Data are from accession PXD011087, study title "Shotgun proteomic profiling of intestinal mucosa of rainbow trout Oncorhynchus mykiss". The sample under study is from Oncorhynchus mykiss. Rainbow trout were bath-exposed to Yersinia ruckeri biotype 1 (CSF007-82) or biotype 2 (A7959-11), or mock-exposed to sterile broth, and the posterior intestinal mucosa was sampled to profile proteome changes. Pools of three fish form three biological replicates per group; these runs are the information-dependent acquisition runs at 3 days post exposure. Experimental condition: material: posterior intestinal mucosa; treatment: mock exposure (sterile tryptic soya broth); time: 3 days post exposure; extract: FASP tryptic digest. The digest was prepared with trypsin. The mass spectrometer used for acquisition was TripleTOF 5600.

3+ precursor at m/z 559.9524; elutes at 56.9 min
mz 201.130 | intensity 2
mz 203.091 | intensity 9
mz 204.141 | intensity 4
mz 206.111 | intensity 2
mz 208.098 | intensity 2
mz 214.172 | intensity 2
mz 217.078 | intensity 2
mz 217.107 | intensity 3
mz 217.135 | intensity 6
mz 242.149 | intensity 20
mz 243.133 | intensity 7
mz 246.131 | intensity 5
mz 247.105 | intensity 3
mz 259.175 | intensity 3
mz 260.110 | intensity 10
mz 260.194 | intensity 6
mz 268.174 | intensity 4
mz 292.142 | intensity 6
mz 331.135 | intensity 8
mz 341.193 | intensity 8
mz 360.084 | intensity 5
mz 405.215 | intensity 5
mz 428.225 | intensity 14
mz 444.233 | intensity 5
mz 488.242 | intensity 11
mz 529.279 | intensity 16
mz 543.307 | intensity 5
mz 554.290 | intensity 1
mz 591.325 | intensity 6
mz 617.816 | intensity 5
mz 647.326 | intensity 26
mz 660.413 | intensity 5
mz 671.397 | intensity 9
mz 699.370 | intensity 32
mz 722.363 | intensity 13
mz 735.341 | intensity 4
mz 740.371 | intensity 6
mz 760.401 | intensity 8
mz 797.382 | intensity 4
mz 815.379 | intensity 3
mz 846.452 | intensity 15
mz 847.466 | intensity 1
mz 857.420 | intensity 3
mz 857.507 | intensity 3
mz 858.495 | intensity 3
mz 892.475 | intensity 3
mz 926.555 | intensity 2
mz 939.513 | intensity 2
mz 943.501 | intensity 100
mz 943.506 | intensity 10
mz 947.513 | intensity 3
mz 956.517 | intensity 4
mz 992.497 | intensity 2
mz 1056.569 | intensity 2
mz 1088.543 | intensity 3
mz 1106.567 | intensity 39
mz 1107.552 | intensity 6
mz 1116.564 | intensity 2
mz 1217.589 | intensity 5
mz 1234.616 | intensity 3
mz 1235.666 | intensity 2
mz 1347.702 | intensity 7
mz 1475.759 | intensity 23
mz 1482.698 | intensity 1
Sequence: AMGAIQYPFGITSHGK
Match probability: 99%
Mods: none | Monoisotopic mass: 1676.8345 Da | Error: +0.5 ppm | Backbone bonds with an ion: 11 of 15 | Protein match: Nidogen 1 (nid1a, A0A8C7NN62) | Taxon: Oncorhynchus mykiss | Measured neutral mass: 1676.835 Da | Residues whose order the peaks leave open: A1-M2, G10-I11, H14-K16
Peak labels:
internal-IQ 242.149
b3 260.110
y3 341.193
internal-IQY 405.215
y4 428.225
b5 444.233
y5 529.279
y11++ 617.816
y7 699.370
b7 735.341
b8-NH3 815.379
y8 846.452
y9 943.501
y10-H2O 1088.543
y10 1106.567
y11-NH3 1217.589
y11 1234.616
y12 1347.702
y14 1475.759